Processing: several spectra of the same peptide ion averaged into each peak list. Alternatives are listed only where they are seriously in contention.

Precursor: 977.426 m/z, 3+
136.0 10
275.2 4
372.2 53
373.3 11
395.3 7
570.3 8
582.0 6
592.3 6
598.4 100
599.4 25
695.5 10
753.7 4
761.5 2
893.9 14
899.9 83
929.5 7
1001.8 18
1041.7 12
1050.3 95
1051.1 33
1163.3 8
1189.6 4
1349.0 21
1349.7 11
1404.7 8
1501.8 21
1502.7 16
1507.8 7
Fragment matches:
275.2: y3
372.2: y4
598.4: y6
1507.8: y17
1001.8: y21++
1050.3: y22++
1349.0: y31++
899.9: y31+++
761.5: b10
929.5: b12
695.5: y7-H2O
893.9: y31-NH3+++ or y31-H2O+++
136.0: immonium Y
373.3: y4 13C
599.4: y6 13C
Potential peptides:
#1 SM(+15.99)PGGGGSGGAPPPYHGGGSGYTGSADPEPAGK | 90%
Modifications: oxidation on M2
Elemental formula: C123H180N36O46S
Monoisotopic mass: 2929.2573 Da
Matched intensity: 76%
Cleavages seen: 8 of 32
Residues the ladder does not order: S1-M2, P3-G10, P13-H16, G17-D27, P28-E29, A31-K33

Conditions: Sample source (organism): Zea mays. Fragmentation: HCD. Expect fragment mass errors of up to 0.5 m/z.